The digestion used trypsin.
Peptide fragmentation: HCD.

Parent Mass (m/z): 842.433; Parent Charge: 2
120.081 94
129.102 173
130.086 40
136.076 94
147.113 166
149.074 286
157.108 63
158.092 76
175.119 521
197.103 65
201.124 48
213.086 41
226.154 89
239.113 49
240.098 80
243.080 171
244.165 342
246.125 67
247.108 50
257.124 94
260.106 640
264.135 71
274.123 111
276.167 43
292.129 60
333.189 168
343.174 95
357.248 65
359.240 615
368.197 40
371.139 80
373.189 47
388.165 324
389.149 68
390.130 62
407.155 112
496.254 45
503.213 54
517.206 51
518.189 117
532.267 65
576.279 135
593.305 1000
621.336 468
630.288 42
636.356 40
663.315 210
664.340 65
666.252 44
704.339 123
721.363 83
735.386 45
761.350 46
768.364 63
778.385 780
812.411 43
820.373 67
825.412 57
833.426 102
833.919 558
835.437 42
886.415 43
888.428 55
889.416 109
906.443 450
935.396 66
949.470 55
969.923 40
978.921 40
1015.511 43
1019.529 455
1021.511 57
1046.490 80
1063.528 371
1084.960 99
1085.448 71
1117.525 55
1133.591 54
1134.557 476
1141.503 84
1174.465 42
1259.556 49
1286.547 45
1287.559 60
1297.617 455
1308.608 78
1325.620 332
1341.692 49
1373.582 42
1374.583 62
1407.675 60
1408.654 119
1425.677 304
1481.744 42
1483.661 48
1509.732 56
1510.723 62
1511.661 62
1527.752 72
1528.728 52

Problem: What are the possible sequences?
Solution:
1. RGEAHLAVNDFDLAR [99%]

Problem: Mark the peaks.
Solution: 120.081 = imm(F), 157.108 = y1-H2O, 158.092 = y1-NH3, 175.119 = y1, 197.103 = b2-NH3, 343.174 = b3, 359.240 = y3, 368.197 = b7++, 532.267 = b10++, 621.336 = y5, 663.315 = b12++, 735.386 = b7, 833.426 = precursor-H2O++, 833.919 = precursor-NH3++, 949.470 = y8, 1046.490 = b10-NH3, 1063.528 = b10, 1133.591 = y10, 1308.608 = b12-NH3, 1325.620 = b12, 1341.692 = y12, 1481.744 = a14, 1509.732 = b14, 1510.723 = y14-NH3, 1527.752 = y14

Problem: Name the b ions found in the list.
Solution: b3, b7, b10, b12 and b14.

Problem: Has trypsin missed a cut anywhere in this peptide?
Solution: n = 1; after R1.

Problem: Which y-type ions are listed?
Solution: y1, y3, y5, y8, y10, y12 and y14.